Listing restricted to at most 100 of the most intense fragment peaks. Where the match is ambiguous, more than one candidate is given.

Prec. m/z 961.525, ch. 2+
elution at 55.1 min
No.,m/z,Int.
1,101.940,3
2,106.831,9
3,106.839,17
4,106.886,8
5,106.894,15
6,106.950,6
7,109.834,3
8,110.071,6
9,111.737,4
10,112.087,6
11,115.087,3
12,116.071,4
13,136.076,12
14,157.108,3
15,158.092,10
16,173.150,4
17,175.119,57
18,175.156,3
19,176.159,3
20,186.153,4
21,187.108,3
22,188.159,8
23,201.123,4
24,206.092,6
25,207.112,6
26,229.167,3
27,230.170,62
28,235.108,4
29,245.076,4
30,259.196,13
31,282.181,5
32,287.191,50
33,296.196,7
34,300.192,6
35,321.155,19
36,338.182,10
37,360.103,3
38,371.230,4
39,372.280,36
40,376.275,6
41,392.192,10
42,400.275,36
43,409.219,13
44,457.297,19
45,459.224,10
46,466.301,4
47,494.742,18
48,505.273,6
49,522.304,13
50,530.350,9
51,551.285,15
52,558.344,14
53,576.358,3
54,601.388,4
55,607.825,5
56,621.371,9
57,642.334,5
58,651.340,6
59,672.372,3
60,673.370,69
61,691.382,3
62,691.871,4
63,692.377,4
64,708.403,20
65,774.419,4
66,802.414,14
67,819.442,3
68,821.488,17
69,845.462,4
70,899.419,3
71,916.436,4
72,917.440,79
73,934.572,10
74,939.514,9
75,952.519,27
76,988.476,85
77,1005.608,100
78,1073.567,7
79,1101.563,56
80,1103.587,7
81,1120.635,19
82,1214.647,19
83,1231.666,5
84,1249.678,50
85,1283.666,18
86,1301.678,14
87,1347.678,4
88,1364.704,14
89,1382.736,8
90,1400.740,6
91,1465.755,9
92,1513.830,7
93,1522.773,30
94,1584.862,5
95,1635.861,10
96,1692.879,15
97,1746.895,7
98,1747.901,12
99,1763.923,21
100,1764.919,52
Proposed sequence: [+229.1629]-GLGTDEDAIISVLAYR
Estimated confidence: almost certain, 99%
Chemical formula: C82[13C]4H141N20[15N]O28 | Theoretical neutral mass: 1921.0359 Da | Cleavages seen: 15 of 15 | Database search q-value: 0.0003 | Source protein: Annexin A4 (ANXA4, P09525) | Position in protein: 29-44 | Measured neutral mass: 1921.035 Da | Residues whose order the peaks leave open: none
Fragment ions: Imm-R-NH3 112.087, Imm-Y 136.076, y1-H2O 157.108, y1-NH3 158.092, y1 175.119, int SV 187.108, int IS 201.123, int AY-CO 207.112, whole tag 230.170, int AY 235.108, int DE 245.076, a1 259.196, int ISV-H2O 282.181, b1 287.191, int ISV 300.192, y2-NH3 321.155, y2 338.182, int DED 360.103, int SVLA 371.230, a2 372.280, y3-NH3 392.192, b2 400.275, y3 409.219, b3 457.297, y4-NH3 505.273, y4 522.304, a4 530.350, b4 558.344, y5 621.371, b5 673.370, y6-NH3 691.382, y6 708.403, a6 774.419, b6 802.414, y7 821.488, b7 917.440, y8 934.572, parent-H2O^2+ 952.519, b8 988.476, y9 1005.608, a9 1073.567, b9 1101.563, y10 1120.635, b10 1214.647, y11-H2O 1231.666, y11 1249.678, b11-H2O 1283.666, b11 1301.678, y12-NH3 1347.678, y12 1364.704, b12-H2O 1382.736, b12 1400.740, y13 1465.755, b13 1513.830, y14 1522.773, b14 1584.862, y15 1635.861

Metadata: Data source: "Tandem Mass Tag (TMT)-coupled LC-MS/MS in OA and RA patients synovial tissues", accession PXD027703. Sample origin: Homo sapiens. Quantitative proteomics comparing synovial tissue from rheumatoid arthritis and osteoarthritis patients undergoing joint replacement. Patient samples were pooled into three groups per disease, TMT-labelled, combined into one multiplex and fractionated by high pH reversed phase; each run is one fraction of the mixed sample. Experimental condition: run type: fraction series; material: synovial tissue; mixed groups: rheumatoid arthritis pools and osteoarthritis pools; extract: high pH reversed-phase peptide fraction. The protease here was trypsin. The instrument was Q Exactive, and the fragmentation method was HCD.